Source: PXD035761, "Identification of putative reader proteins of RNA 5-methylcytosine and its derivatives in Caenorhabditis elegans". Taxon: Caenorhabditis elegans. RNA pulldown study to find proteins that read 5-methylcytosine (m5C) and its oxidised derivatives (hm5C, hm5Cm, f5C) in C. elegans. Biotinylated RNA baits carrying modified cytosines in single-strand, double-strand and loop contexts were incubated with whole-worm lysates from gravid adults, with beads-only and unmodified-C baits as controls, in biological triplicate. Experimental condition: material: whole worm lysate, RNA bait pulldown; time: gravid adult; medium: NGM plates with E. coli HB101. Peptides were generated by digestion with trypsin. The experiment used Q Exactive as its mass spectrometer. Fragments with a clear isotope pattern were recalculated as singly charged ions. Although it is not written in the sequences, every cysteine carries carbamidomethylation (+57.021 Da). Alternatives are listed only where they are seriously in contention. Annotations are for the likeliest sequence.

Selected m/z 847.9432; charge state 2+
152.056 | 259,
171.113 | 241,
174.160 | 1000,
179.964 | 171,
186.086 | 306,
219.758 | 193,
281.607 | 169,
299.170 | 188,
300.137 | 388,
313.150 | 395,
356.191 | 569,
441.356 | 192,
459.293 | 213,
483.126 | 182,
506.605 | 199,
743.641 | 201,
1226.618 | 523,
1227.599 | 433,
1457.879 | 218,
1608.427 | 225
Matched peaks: 459.293 [y4]; 1226.618 [y11]; 171.113 [b2]; 299.170 [b3]; 356.191 [b4]
Peptide call: AVQGLGFTTMTEIQAK (prob. 90%)
Precursor mass error: +0.6 ppm
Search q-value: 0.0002
Protein match: ATP-dependent RNA helicase (B0511.6, O61815)
Organism: Caenorhabditis elegans
Measured neutral mass: 1693.872 Da
Stretches of unproven order: A1-V2, G6-E12, I13-K16